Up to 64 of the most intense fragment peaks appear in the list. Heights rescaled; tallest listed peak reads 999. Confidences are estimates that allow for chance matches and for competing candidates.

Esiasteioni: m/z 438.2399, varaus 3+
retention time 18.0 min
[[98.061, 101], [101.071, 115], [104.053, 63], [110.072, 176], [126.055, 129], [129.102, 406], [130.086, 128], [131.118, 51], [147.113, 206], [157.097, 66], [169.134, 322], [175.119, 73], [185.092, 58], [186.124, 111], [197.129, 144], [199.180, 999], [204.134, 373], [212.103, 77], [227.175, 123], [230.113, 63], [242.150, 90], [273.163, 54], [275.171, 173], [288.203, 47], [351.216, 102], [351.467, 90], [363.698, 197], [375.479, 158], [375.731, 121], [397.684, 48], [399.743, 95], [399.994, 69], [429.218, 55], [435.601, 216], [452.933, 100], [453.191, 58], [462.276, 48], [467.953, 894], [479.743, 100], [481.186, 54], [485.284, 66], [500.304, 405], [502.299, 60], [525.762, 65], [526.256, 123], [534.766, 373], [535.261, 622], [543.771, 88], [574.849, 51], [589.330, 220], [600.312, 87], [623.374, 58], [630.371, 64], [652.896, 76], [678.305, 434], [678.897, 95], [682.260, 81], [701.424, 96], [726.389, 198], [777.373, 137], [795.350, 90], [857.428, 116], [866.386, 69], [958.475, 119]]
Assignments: 147.113 y1+, 204.134 y2+, 275.171 y3+, 502.299 y5+, 589.330 y6+, 726.389 y7+, 363.698 y7++, 857.428 y8+, 429.218 y8++, 958.475 y9+, 479.743 y9++, 543.771 y10++, 600.312 y11++, 227.175 b2+, 129.102 y1-H2O+, 130.086 y1-NH3+, 186.124 y2-H2O+, 534.766 y10-H2O++, 535.261 y10-NH3++, 199.180 a2+, 212.103 int QT-H2O, 230.113 int QT, 242.150 int IQ, 101.071 Q immonium, 104.053 M immonium, 110.072 H immonium
First choice: LIQTMHSNLAGK
Match probability: 0.99
Also possible: n/a
Modified residues: none; Elemental formula: C56H97N17O17S; Theoretical neutral mass: 1311.6969 Da; Precursor mass error: +0.7 ppm; Intensity explained: 52%; Protein: Polyadenylate-binding protein 4 (PABPC4, Q13310); Residues: 578-589; Organism: Homo sapiens; Residues the ladder does not order: N8-L9

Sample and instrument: The sample was prepared from Homo sapiens. Conditions of this sample: run type: fraction series; strain: Hep3B; material: cells; health: hepatocellular carcinoma; method: Q Exactive, data-dependent LC-MS/MS; fraction: fraction 14. Fragmentation = HCD.